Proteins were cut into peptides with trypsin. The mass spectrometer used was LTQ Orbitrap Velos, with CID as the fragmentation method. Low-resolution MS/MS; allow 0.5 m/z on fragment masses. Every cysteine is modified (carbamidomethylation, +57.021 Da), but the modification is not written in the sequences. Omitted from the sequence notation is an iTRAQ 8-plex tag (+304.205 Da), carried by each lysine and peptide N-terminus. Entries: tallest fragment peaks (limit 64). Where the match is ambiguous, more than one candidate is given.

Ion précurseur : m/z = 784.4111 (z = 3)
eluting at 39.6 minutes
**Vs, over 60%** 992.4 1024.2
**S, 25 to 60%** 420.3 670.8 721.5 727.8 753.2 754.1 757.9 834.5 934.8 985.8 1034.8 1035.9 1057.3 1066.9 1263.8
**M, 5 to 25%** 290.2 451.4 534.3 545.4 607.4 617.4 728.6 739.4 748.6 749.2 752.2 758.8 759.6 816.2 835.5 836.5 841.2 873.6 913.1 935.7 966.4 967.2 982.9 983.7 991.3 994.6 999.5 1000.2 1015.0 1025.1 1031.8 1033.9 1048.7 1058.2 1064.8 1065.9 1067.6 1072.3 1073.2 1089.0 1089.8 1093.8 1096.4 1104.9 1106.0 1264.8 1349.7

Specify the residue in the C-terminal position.
That is arginine (R).

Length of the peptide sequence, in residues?
Its length is 15 residues.

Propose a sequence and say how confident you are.
DNM[+15.9949]FSGLKINSTEDR (prob. 99%)

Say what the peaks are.
290.2 → y2
420.3 → b1
534.3 → b2
607.4 → y5
721.5 → y6
816.2 → b9++
834.5 → y7
835.5 → y7 isotope
1031.8 → b13++
1067.6 → b7-H2O
1089.0 → b14++

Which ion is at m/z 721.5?
Ion y6 is the peak at m/z 721.5: the last 6 residues (NSTEDR), charge 1+.

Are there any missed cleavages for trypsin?
1 left uncut: after K8.

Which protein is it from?
Glucose-6-phosphate isomerase (Gpi, Q6P6V0, Rattus norvegicus), residues 82 to 96.